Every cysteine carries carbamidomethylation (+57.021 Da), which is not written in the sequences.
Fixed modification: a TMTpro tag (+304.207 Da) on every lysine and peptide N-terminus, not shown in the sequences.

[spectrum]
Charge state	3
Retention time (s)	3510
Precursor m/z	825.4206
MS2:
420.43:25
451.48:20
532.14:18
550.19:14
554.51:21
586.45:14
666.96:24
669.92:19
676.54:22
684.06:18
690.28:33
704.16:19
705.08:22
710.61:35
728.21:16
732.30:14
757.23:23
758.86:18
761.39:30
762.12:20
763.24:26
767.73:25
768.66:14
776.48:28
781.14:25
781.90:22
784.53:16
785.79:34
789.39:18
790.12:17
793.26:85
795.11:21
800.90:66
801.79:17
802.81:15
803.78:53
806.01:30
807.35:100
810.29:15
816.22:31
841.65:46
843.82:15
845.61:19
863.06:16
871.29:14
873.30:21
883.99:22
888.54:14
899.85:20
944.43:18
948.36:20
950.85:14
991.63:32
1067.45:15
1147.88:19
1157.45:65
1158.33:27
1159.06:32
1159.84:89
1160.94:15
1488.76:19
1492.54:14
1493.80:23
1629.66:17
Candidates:
* DIQENYGQDYVHT[Formyl]QK - 0.40
Fragment assignments: 420.43 -> b1 | 451.48 -> y1 | 666.96 -> y8-H2O(2+) | 785.79 -> y10(2+) | 845.61 -> y4 | 883.99 -> b12(2+) | 944.43 -> y5 | 948.36 -> b13(2+) | 1067.45 -> b6 | 1629.66 -> b11

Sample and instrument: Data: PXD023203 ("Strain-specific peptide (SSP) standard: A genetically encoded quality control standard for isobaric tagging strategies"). Sample origin: Mus musculus. Experimental condition: material: liver; mixed channels: liver from 8 mouse strains (129S1/SvImJ, A/J, C57BL/6J, CAST/EiJ, NOD/ShiLtJ, NZO/HlLtJ, PWK/PhJ, WSB/EiJ). Digest: trypsin. Run on Orbitrap Eclipse, fragmented with CID. Fragment masses are of low resolution, good to about 0.5 m/z.